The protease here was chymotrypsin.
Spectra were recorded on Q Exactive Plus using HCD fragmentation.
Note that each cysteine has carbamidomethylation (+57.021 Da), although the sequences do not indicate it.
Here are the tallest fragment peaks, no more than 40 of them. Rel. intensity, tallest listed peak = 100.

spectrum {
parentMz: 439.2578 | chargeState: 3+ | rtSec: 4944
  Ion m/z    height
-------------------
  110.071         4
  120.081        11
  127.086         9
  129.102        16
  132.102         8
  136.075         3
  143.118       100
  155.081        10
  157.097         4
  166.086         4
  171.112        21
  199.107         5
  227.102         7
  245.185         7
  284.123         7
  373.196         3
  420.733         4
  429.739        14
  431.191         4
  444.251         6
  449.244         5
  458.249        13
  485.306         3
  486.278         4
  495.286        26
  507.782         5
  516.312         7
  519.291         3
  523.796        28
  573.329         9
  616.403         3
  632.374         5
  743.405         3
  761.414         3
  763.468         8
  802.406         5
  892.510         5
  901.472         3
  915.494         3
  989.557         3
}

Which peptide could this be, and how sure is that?
GIVGPEFKDKLL [0.99]

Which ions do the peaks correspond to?
y1 132.102
y2 245.185
y5 616.403
y6 763.468
y7 892.510
y8 989.557
y8²⁺ 495.286
y9²⁺ 523.796
y10²⁺ 573.329
b2 171.112
y8-H2O²⁺ 486.278
a2 143.118
int. GP-CO 127.086
int. VG-CO 129.102
int. GP 155.081
int. VG 157.097
int. PE-CO 199.107
int. PE 227.102
int. GPE 284.123
int. GPEF 431.191
int. KDKL 485.306
int. FKDK 519.291
imm(F) 120.081

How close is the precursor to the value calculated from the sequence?
The deviation from the calculated m/z of 439.2589 is -2.4 ppm.

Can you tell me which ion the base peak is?
The m/z 143.118 peak is a2, meaning the first 2 residues (GI), charge 1+, minus CO.

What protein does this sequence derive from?
Plectin (PLEC, Q15149), residues 4131 to 4142.